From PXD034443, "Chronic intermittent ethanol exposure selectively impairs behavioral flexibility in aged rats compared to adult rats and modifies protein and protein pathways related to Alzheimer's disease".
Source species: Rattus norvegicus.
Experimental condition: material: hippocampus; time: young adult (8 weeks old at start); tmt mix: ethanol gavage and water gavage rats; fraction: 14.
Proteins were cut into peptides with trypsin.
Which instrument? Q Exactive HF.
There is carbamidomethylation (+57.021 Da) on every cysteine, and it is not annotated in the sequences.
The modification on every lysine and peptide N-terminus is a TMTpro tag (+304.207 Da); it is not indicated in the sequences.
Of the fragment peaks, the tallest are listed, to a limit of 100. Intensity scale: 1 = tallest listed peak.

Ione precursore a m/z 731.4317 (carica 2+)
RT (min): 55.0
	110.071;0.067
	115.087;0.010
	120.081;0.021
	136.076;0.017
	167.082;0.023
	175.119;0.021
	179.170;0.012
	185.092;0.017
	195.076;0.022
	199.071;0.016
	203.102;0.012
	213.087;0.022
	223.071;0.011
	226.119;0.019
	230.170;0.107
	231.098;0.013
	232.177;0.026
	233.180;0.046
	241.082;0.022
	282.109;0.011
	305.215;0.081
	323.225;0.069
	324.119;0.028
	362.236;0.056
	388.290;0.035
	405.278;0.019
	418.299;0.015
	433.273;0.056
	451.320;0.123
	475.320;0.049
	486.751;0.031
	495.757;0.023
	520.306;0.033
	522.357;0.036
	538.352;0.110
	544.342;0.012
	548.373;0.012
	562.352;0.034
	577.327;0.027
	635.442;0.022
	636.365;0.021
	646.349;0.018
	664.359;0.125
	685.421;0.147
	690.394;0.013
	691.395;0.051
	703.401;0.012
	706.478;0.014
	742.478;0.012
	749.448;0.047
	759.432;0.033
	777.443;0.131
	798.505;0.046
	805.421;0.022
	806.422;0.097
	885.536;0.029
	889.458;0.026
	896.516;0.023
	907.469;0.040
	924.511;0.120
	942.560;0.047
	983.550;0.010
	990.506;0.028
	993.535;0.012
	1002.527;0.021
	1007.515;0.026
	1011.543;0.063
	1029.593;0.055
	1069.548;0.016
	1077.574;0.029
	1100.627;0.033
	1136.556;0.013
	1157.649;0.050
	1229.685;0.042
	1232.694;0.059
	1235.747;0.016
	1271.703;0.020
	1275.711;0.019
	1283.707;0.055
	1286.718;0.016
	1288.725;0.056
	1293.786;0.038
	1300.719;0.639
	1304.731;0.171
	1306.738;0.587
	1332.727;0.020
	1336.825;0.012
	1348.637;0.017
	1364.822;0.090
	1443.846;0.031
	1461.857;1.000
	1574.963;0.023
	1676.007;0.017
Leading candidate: GASGSIFSK
Probability: 0.99
Alternative assignments: none found
Share of listed intensity explained: 43%
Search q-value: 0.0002
Protein match: Serine/threonine-protein kinase MARK2 (Mark2, O08679)
Observed mass: 1460.849 Da
Order taken from the database: none
Assigned peaks:
- 120.081: imm F
- 305.215: tag ion
- 362.236: b1+
- 405.278: a2+
- 433.273: b2+
- 451.320: y1+
- 520.306: b3+
- 538.352: y2+
- 577.327: b4+
- 636.365: a5+
- 646.349: b5-H2O+
- 664.359: b5+
- 685.421: y3+
- 749.448: a6+
- 759.432: b6-H2O+
- 777.443: b6+
- 798.505: y4+
- 885.536: y5+
- 896.516: a7+
- 924.511: b7+
- 942.560: y6+
- 983.550: a8+
- 993.535: b8-H2O+
- 1011.543: b8+
- 1029.593: y7+
- 1100.627: y8+
- 1461.857: parent+